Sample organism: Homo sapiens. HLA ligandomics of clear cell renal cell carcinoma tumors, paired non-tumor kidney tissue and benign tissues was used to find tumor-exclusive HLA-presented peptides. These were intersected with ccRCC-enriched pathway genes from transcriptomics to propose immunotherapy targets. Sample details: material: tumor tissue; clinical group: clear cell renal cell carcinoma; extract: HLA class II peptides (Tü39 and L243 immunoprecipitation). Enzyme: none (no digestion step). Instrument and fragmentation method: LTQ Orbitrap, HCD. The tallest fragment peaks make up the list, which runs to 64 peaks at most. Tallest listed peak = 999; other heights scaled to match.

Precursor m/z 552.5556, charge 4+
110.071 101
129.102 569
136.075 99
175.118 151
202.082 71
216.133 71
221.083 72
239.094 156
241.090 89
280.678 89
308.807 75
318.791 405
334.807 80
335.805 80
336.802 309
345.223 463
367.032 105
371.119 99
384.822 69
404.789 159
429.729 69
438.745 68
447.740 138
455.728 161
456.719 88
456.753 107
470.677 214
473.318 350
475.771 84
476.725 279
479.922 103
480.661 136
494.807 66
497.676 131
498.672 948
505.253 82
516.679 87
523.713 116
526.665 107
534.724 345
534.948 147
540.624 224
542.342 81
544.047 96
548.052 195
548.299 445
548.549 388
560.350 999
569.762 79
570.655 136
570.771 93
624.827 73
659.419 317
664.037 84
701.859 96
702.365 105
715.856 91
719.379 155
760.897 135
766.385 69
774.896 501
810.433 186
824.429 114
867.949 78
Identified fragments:
* 175.118 = y1
* 345.223 = y3
* 473.318 = y4
* 560.350 = y5
* 280.678 = y5++
* 659.419 = y6
* 202.082 = b2
* 624.827 = b10++
* 774.896 = b13++
* 824.429 = b14++
* 867.949 = b15++
* 542.342 = y5-H2O
* 701.859 = b12-H2O++
* 766.385 = b13-NH3++
* 548.052 = prec-H2O++++
* 548.299 = prec-NH3++++
* 136.075 = Y immonium
* 548.549 = prec-NH3++++ 13C
* 702.365 = b12-H2O++ 13C
Peptide: SNSNRYERLKATQVSKGIR, 0.90
Elemental formula: C92H159N33O30 | Precursor error: +0.1 ppm | Matched intensity: 39% | Backbone bonds with an ion: 7 of 18 | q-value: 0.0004 | Protein: Gelsolin (GSN, P06396) | Taxon: Homo sapiens | Neutral mass: 2206.193 Da | Stretches of unproven order: S1-N2, S3-K10, A11-Q13, G17-I18